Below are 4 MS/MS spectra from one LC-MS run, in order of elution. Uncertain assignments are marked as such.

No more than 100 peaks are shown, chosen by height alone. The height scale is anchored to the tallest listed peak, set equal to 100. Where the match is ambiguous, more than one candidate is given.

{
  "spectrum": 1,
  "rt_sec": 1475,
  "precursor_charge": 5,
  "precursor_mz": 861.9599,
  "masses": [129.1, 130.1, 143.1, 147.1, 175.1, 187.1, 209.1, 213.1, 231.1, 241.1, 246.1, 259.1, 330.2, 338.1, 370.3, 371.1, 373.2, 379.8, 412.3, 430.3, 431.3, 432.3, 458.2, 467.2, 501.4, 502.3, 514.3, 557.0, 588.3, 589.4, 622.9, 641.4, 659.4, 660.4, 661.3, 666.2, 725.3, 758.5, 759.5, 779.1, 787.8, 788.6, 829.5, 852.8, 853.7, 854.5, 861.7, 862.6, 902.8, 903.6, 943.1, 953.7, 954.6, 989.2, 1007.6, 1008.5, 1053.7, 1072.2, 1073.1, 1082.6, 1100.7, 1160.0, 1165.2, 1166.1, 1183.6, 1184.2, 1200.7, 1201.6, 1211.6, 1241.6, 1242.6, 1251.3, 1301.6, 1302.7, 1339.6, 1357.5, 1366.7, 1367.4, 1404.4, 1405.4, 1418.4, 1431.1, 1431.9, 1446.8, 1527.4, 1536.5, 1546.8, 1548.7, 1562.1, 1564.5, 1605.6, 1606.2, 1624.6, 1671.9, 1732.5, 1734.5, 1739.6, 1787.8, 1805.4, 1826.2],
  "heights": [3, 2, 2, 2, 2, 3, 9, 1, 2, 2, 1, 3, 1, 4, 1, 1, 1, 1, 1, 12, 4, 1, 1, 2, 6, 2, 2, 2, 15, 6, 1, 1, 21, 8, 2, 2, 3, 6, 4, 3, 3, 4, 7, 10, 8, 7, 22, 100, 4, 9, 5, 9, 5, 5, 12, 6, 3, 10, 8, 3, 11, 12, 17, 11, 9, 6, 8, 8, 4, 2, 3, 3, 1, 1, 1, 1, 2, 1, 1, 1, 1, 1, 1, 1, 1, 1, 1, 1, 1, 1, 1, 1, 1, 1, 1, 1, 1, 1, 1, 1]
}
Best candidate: AHEEEEEEEEENRDEEEGEATTEEDDKEEAVASAPSVK with an M+1 precursor [less likely, 25%]; or AHEEEEEEEEEN(+0.98)RDEEEGEATTEEDDKEEAVASAPSVK [less likely, 15%]
Observed mass: 4304.763 Da (M+1 peak)
Assigned peaks, assuming the first: 129.1 -> y1-18 | 147.1 -> y1 | 209.1 -> b2 | 246.1 -> y2 | 330.2 -> y7^2+ | 338.1 -> b3 | 379.8 -> y8^2+ | 412.3 -> y4-18 | 430.3 -> y4 | 431.3 -> y4 13C | 467.2 -> b4 | 501.4 -> y5 | 502.3 -> y5 13C | 557.0 -> b9^2+ | 588.3 -> y6 | 589.4 -> y6 13C | 641.4 -> y7-18 | 659.4 -> y7 | 660.4 -> y7 13C | 725.3 -> b6 | 758.5 -> y8 | 829.5 -> y9 | 943.1 -> b15^2+ | 989.2 -> y19^2+ | 1007.6 -> b16^2+ | 1053.7 -> y20^2+ | 1072.2 -> b17^2+ | 1100.7 -> b18^2+ | 1165.2 -> b19^2+ | 1183.6 -> b30^3+ | 1200.7 -> b20^2+ | 1241.6 -> b10 | 1251.3 -> b21^2+ | 1301.6 -> b22^2+

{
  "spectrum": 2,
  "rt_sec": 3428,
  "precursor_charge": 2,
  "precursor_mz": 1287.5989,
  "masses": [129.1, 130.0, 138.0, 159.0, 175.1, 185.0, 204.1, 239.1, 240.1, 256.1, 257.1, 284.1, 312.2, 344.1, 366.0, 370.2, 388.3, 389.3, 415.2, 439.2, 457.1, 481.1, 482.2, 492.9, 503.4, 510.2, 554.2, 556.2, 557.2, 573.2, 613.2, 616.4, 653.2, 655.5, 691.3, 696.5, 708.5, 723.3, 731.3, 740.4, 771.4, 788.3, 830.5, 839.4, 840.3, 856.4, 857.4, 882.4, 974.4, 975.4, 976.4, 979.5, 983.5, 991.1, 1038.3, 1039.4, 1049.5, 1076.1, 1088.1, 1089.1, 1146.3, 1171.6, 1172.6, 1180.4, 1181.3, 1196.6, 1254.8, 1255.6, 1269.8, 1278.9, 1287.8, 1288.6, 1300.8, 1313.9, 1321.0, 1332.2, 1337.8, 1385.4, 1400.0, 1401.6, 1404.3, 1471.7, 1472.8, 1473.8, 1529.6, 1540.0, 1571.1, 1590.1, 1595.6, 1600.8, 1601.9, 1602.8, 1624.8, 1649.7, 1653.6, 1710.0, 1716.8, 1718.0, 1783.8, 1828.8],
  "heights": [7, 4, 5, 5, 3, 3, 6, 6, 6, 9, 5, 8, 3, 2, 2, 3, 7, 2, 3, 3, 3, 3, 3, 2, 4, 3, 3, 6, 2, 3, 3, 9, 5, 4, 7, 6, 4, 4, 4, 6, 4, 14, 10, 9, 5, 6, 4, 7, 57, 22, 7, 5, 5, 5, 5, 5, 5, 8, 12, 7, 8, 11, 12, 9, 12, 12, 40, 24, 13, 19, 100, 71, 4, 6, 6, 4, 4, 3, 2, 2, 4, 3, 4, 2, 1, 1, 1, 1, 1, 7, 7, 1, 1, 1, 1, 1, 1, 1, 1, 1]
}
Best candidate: WPPEDDVC(+31.99)KTEAPEDVDLDLKK [highly likely, 90%]
Chemical formula: C111H172N26O42S; Cleavages seen: 12 of 21; Protein match: LIM domain and actin-binding protein 1 (Lima1, Q9ERG0); Position in protein: 554-575; Protein's organism: Mus musculus; Observed mass: 2573.183 Da
Assigned peaks: 129.1 -> y1-18 | 256.1 -> a2 | 284.1 -> b2 | 370.2 -> y3-18 | 388.3 -> y3 | 389.3 -> y3 13C | 503.4 -> y4 | 510.2 -> b4 | 616.4 -> y5 | 723.3 -> b6-17 | 731.3 -> y6 | 740.4 -> b6 | 830.5 -> y7 | 839.4 -> b7 | 840.3 -> b7 13C | 974.4 -> b8 | 975.4 -> b8 13C | 1146.3 -> y20^2+ | 1171.6 -> y10 | 1278.9 -> precursor-18^2+ | 1472.8 -> y13 | 1473.8 -> y13 13C | 1600.8 -> y14 | 1601.9 -> y14 13C

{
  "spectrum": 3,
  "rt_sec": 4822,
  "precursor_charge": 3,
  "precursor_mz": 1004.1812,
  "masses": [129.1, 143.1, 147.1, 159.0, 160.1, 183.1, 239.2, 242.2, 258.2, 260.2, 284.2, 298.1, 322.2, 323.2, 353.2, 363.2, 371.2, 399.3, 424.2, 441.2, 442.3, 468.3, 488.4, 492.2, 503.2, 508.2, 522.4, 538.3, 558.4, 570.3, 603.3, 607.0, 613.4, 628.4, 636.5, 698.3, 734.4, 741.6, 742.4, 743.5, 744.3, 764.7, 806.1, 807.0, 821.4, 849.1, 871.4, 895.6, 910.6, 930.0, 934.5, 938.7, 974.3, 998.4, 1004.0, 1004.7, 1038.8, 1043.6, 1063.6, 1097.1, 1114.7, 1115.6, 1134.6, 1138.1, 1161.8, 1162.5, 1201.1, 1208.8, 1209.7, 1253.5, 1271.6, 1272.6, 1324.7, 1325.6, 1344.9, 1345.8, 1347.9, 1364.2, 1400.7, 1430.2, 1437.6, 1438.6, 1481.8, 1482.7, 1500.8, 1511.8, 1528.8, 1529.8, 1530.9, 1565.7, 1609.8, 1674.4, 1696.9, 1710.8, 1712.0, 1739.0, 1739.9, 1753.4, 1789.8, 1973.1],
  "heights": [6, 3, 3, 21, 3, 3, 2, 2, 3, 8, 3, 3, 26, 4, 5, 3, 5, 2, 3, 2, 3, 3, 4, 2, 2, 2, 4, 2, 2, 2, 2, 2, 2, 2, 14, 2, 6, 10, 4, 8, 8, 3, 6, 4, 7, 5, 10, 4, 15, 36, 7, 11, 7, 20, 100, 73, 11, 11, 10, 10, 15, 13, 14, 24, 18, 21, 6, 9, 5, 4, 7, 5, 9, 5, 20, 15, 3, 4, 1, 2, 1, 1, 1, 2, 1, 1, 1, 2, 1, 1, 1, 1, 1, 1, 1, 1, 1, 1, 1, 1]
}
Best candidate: AVIDLNNRWFNGQPIHAELSPVTDFR with an M+1 precursor [about even, 50%]; or AVIDLNNRWFN(+0.98)GQPIHAELSPVTDFR [less likely, 20%]; or AVIDLNNRWFNGQ(+0.98)PIHAELSPVTDFR [less likely, 15%]
Protein match: Splicing factor U2AF 35 kDa subunit (U2af1, Q9D883); Position in protein: 126-151; Protein's organism: Mus musculus; Observed mass: 3009.522 Da (M+1 peak)
Assigned peaks, assuming the first: 143.1 -> a2 | 159.0 -> imm. W | 284.2 -> b3 | 322.2 -> y2 | 399.3 -> b4 | 538.3 -> y4 | 636.5 -> y11^2+ | 734.4 -> y6 | 741.6 -> y13^2+ | 764.7 -> b13^2+ | 821.4 -> y7 | 871.4 -> y22^3+ | 934.5 -> y8 | 938.7 -> b16^2+ | 974.3 -> b17^2+ | 1038.8 -> b18^2+ | 1063.6 -> y9 | 1134.6 -> y10 | 1253.5 -> y11-18 | 1271.6 -> y11 | 1272.6 -> y11 13C | 1344.9 -> b24^2+ | 1364.2 -> y23^2+ | 1400.7 -> b12 | 1481.8 -> y13 | 1528.8 -> b13 | 1609.8 -> y14 | 1739.0 -> b15 | 1739.9 -> b15 13C

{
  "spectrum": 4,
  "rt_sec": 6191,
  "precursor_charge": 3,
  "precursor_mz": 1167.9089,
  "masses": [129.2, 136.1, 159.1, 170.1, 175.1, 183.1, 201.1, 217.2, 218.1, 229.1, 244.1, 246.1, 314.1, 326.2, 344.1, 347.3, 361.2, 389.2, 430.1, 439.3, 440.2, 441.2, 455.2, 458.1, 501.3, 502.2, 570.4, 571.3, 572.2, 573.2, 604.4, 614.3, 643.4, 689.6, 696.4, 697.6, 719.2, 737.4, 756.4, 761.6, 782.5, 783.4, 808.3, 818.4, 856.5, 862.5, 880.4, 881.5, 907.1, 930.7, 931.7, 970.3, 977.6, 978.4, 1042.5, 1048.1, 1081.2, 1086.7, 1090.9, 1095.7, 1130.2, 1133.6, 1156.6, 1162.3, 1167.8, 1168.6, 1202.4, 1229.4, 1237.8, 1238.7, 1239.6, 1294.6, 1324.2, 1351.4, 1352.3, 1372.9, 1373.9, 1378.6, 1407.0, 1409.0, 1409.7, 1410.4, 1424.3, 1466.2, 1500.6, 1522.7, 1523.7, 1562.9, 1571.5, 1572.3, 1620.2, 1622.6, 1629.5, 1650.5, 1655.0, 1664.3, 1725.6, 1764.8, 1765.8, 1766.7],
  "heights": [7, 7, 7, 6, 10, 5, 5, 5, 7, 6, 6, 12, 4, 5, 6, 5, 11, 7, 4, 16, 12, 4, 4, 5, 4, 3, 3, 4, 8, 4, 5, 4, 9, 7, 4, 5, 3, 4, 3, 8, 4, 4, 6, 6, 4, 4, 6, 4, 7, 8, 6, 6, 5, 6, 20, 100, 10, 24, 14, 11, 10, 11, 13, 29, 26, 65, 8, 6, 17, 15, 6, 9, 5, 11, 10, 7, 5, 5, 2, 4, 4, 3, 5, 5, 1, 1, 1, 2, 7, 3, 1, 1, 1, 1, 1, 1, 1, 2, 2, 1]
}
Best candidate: NMDPLNDNIATLLHQ(+0.98)SSDKFVSELWKDVDR [more likely than not, 65%]; or NMDPLNDNIATLLHQSSDKFVSELWKDVDR with an M+1 precursor [less likely, 15%]; or NMDPLNDN(+0.98)IATLLHQSSDKFVSELWKDVDR [less likely, 5%]
Protein match: Myosin-9 (Myh9, Q8VDD5); Position in protein: 588-617; Protein's organism: Mus musculus; Observed mass: 3500.705 Da
Assigned peaks, assuming the first: 159.1 -> imm. W | 175.1 -> y1 | 218.1 -> a2 | 229.1 -> b2-17 | 246.1 -> b2 | 344.1 -> b3-17 | 361.2 -> b3 | 389.2 -> y3 | 458.1 -> b4 | 571.3 -> b5 | 614.3 -> y5-18 | 761.6 -> y12^2+ | 818.4 -> y6 | 862.5 -> y14^2+ | 1048.1 -> y27^3+ | 1095.7 -> y18^2+ | 1130.2 -> y29^3+ | 1162.3 -> precursor-18^3+ | 1294.6 -> b12-18 or y22^2+ | 1351.4 -> y23^2+ | 1466.2 -> y25^2+ | 1562.9 -> b14 | 1571.5 -> y27^2+

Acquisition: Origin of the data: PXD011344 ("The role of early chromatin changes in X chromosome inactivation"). Sample source (organism): Mus musculus. The study examines the order of chromatin and transcription changes during X chromosome loss of activity, induced by doxycycline-driven Xist expression in female mouse embryonic stem cells. To find HDAC3 interaction partners, anti-FLAG immunoprecipitations from endogenously 3xFLAG-tagged HDAC3 cells were compared with untagged parental cells by label-free mass spectrometry, in five replicates each. Experimental condition: strain: TX1072 female embryonic stem cell line or derived clone; material: embryonic stem cell nuclear extract; extract: anti-FLAG immunoprecipitation, on-bead digest. enzyme=trypsin. Run on Orbitrap Fusion, fragmented with HCD. Low-resolution MS/MS; allow 0.5 m/z on fragment masses.